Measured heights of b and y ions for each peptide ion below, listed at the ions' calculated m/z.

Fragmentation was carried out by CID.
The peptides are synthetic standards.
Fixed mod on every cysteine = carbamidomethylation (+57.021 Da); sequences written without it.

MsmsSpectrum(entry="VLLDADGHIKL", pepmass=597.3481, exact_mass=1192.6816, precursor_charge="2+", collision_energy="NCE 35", productMz=[531.801, 981.536, 491.272, 868.452, 934.499, 213.160, 547.814, 753.425, 434.730, 260.197, 567.361, 821.415, 441.271, 682.388, 373.281, 467.753, 510.340, 627.335, 326.244, 377.216, 512.308, 1062.594, 411.211], RelativeIntensity=[100, 33, 31, 22, 18, 12, 10, 10, 9, 7, 7, 7, 6, 6, 4, 4, 4, 4, 3, 3, 3, 3, 1], ion=["b10^2+", "y9", "y9^2+", "y8", "b9", "b2", "y10^2+", "y7", "y8^2+", "y2", "y5", "b8", "b4", "y6", "y3", "b9^2+", "y4", "b6", "b3", "y7^2+", "b5", "b10", "b8^2+"])

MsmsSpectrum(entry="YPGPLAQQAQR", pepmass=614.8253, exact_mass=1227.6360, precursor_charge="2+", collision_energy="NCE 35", productMz=[533.294, 484.767, 968.527, 701.369, 630.332, 911.506, 456.257, 502.273, 599.319, 374.215, 528.282, 261.123, 814.453, 303.178, 318.145, 1054.532, 727.377, 855.436, 1065.580, 407.730, 415.198, 926.473, 175.119, 315.670, 351.188], RelativeIntensity=[100, 55, 55, 41, 34, 24, 23, 22, 17, 12, 11, 10, 10, 8, 7, 6, 5, 4, 4, 3, 3, 3, 2, 2, 2], ion=["y10^2+", "y9^2+", "y9", "y6", "y5", "y8", "y8^2+", "y4", "b6", "y3", "b5", "b2", "y7", "y2", "b3", "b10", "b7", "b8", "y10", "y7^2+", "b4", "b9", "y1", "y5^2+", "y6^2+"])

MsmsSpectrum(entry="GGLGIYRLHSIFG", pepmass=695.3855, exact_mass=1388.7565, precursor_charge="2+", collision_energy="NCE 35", productMz=[657.870, 584.335, 527.793, 967.547, 484.277, 830.488, 561.303, 992.531, 560.283, 1054.579, 673.367, 581.822, 717.404, 829.468, 223.108, 666.875, 638.364, 1167.663, 553.311, 285.156, 398.240, 423.224, 1162.637, 1105.615, 336.192, 496.769], RelativeIntensity=[100, 83, 63, 37, 23, 21, 18, 17, 9, 9, 8, 7, 7, 7, 6, 6, 5, 5, 4, 3, 3, 3, 3, 2, 1, 1], ion=["b12^2+", "b11^2+", "b10^2+", "b9", "b9^2+", "b8", "b6", "y8", "y5", "b10", "y6", "y10^2+", "b7", "y7", "y2", "y12^2+", "y11^2+", "b11", "y9^2+", "b4", "b5", "y4", "y10", "y9", "y3", "y8^2+"])

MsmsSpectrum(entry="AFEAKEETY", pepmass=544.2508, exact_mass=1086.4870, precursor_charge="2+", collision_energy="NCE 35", productMz=[869.389, 906.420, 740.346, 219.113, 182.081, 805.373, 283.129, 453.714, 669.309, 348.155, 419.193, 508.732, 435.198, 335.158, 547.287, 676.330, 412.171, 403.190], RelativeIntensity=[100, 83, 51, 44, 32, 26, 23, 22, 22, 16, 16, 13, 9, 6, 4, 4, 3, 2], ion=["y7", "b8", "y6", "b2", "y1", "b7", "y2", "b8^2+", "y5", "b3", "b4", "y8^2+", "y7^2+", "y5^2+", "b5", "b6", "y3", "b7^2+"])